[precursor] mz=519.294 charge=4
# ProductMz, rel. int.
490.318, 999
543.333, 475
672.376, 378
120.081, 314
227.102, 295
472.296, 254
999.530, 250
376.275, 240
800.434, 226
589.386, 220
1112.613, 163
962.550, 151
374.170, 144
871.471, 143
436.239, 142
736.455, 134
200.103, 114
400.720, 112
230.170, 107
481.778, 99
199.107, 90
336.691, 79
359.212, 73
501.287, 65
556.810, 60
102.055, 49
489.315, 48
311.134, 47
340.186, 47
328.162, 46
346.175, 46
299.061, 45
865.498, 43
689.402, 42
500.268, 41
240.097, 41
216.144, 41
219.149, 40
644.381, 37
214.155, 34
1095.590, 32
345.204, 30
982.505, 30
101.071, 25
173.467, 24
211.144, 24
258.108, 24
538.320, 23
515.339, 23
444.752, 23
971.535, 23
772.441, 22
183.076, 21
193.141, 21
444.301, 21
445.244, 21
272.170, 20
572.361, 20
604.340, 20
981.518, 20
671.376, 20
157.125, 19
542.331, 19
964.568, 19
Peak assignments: 101.071 is Imm-Q | 102.055 is Imm-E | 120.081 is Imm-F | 199.107 is internal-PE-CO | 200.103 is internal-QA | 211.144 is internal-LP | 227.102 is internal-PE | 230.170 is whole tag | 240.097 is internal-EQ-H2O | 258.108 is internal-EQ | 328.162 is internal-QAQ | 340.186 is internal-LPE | 359.212 is b(1) | 374.170 is internal-PEF | 376.275 is y(1) | 444.301 is a(2) | 472.296 is b(2) | 481.778 is y(6)^2 | 490.318 is y(2) | 515.339 is a(3) | 538.320 is y(7)^2 | 543.333 is b(3) | 572.361 is y(3)-NH3 | 589.386 is y(3) | 644.381 is a(4) | 672.376 is b(4) | 736.455 is y(4) | 772.441 is a(5) | 800.434 is b(5) | 865.498 is y(5) | 871.471 is b(6) | 962.550 is y(6) | 971.535 is a(7) | 981.518 is b(7)-H2O | 982.505 is b(7)-NH3 | 999.530 is b(7) | 1095.590 is b(8)-NH3 | 1112.613 is b(8)
Proposed sequence: (tmt)-ELAEQAQLPEFVNK(tmt)
Probability correct: 0.99
Not ruled out: none
Elemental formula: C88[13C]8H154N20[15N]2O28
Share of listed intensity explained: 83%
Cleavages seen: 13 of 13
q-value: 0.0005
Observed mass: 2073.147 Da

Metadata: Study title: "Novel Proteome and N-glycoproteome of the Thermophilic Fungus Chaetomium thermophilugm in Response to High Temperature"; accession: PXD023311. The sample was sourced from Thermochaetoides thermophila. Experimental condition: strain: CGMCC 3.17990; material: mycelium; medium: CCM medium; time: 3 days growth; temperature: 30, 50 and 55 °C mixed in one TMT set; fraction: 16. The protein sample was treated with trypsin for digestion. Mass spectrometer: Q Exactive Plus. Fragmentation method: HCD.